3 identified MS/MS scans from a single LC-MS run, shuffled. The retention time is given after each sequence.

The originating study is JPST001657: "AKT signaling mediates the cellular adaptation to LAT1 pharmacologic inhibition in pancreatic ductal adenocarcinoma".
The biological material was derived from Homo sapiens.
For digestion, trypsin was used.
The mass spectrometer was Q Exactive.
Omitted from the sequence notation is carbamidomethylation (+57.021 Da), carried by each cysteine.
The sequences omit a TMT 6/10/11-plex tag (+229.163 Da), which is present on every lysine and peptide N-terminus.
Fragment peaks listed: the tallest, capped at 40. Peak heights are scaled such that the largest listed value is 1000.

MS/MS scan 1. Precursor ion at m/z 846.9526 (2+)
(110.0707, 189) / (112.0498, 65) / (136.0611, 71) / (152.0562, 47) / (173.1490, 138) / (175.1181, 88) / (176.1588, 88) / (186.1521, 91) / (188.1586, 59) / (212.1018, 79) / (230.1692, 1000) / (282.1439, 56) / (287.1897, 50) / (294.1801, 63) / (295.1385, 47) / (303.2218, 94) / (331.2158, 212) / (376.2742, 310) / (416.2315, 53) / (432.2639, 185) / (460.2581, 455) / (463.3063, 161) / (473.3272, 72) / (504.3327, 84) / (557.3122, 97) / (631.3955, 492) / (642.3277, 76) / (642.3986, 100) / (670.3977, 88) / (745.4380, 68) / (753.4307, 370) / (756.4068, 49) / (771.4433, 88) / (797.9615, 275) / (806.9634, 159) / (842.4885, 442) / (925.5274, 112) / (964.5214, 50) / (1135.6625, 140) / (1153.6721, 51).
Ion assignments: int(PN) 212.1018, cleaved tag 230.1692, a1 303.2218, b1 331.2158, y1 376.2742, a2 432.2639, b2 460.2581, y2 463.3063, b3 557.3122, y4 631.3955, a4 642.3986, b4 670.3977, y5 745.4380, b5-H3PO4 753.4307, precursor-H3PO4 2+ 797.9615, y6 842.4885, y7-H3PO4 925.5274, b7-H3PO4 964.5214, y9-H3PO4 1135.6625
Candidates: {"TEPLT(+79.97)PNPASK": "99%"}
tR = 54.9 min

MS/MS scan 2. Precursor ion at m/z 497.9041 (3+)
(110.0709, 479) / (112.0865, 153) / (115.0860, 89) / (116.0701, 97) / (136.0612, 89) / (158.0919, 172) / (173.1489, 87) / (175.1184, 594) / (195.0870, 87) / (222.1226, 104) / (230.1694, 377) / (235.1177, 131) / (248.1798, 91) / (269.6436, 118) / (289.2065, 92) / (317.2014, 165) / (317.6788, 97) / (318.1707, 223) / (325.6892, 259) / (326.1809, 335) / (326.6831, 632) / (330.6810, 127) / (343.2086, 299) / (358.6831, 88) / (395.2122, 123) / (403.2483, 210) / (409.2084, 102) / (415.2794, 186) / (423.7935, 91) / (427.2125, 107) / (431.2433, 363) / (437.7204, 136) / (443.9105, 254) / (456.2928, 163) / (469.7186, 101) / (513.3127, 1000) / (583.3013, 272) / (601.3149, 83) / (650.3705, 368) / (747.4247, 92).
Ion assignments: immonium H 110.0709, immonium R-NH3 112.0865, y1-NH3 158.0919, y1 175.1184, int(HG) 195.0870, cleaved tag 230.1694, int(PH) 235.1177, a1 289.2065, b1 317.2014, y6 2+ 325.6892, y3-NH3 326.1809, y3 343.2086, a2 403.2483, b2 431.2433, y4 456.2928, b7-H3PO4 2+ 469.7186, y5 513.3127, y6 650.3705, y7 747.4247
Candidates: {"SNM(+15.99)S(+79.97)PHGLPAR": "99%"}
tR = 37.3 min

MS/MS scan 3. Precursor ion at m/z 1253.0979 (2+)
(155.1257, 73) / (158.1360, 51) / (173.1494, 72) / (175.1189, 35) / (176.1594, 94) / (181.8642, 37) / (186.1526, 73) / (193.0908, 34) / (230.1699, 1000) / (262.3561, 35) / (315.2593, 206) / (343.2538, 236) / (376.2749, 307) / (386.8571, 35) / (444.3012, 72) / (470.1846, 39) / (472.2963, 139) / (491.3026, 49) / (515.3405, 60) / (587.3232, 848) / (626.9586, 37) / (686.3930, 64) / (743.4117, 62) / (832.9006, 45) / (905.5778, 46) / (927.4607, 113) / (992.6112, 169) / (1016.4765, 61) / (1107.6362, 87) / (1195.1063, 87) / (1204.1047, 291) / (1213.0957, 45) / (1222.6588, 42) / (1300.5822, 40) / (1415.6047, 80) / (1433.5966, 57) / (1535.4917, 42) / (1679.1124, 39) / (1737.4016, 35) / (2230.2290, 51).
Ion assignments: cleaved tag 230.1699, a1 315.2593, b1 343.2538, y1 376.2749, a2 444.3012, b2 472.2963, y2 491.3026, b3 587.3232, b4 686.3930, b5 743.4117, y11-H3PO4 2+ 832.9006, y4 905.5778, b7-H3PO4 927.4607, y5 992.6112, b15-H3PO4 2+ 1016.4765, y6 1107.6362, precursor-H3PO4 2+ 1204.1047, y7 1222.6588, b10-H3PO4 1300.5822, b11-H3PO4 1415.6047
Candidates: {"IEDVGS(+79.97)DEEDDSGKDK": "99%"}
tR = 57.2 min